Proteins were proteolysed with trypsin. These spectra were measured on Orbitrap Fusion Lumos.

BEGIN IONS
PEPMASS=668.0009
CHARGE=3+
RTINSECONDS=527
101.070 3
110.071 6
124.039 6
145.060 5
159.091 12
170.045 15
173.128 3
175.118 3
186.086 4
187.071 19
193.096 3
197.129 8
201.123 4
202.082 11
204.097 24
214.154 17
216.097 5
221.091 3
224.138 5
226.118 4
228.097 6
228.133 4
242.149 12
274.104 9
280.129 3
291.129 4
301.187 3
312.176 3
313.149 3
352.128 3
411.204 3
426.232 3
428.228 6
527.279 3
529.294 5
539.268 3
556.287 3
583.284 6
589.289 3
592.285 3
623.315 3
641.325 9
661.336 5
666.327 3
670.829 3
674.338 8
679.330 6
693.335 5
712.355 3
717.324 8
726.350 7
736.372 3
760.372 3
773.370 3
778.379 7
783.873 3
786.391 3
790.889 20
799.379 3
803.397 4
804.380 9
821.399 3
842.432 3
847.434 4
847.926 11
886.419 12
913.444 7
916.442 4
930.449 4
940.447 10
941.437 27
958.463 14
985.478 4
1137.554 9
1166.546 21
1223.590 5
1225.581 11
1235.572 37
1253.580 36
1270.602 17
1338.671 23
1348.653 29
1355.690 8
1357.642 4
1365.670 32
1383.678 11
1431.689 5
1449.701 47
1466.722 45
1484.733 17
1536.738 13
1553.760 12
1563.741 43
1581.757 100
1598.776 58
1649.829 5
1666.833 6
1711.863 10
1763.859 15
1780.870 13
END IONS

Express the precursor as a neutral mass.
Result 2000.981 Da; calc: (m/z − 1.00728) × 3.

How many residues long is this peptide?
17 residues in total.

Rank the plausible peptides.
QLWQQHHPQSITNLSNA
Reliability: 99%

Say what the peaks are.
204.097 is y2; 291.129 is y3; 242.149 is b2; 428.228 is b3; 556.287 is b4; 821.399 is b6; 411.204 is b6^2; 958.463 is b7; 592.285 is b9^2; 1270.602 is b10; 1383.678 is b11; 1484.733 is b12; 1598.776 is b13; 1711.863 is b14; 186.086 is y2-H2O; 187.071 is y2-NH3; 274.104 is y3-NH3; 930.449 is y9-NH3; 224.138 is b2-H2O; 539.268 is b4-NH3; 666.327 is b5-H2O; 803.397 is b6-H2O; 804.380 is b6-NH3; 940.447 is b7-H2O; 941.437 is b7-NH3; 1166.546 is b9-NH3; 583.284 is b9-H2O^2; 1253.580 is b10-NH3; 1365.670 is b11-H2O; 1466.722 is b12-H2O; 1581.757 is b13-NH3; 790.889 is b13-H2O^2; 847.434 is b14-H2O^2; 847.926 is b14-NH3^2; 1780.870 is b15-H2O; 101.070 is a1; 214.154 is a2; 1355.690 is a11; 173.128 is int SI-CO; 201.123 is int SI; 202.082 is int SN; 216.097 is int QS; 226.118 is int PQ; 228.133 is int NL; 313.149 is int PQS; 426.232 is int PQSI; 527.279 is int PQSIT; 641.325 is int PQSITN; 110.071 is imm. H; 159.091 is imm. W

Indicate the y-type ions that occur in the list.
y2 and y3.

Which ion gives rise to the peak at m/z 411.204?
The peak at m/z 411.204 is the ion b6^2, which here means the first 6 residues (QLWQQH), charge 2+.

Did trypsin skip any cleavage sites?
No site was missed.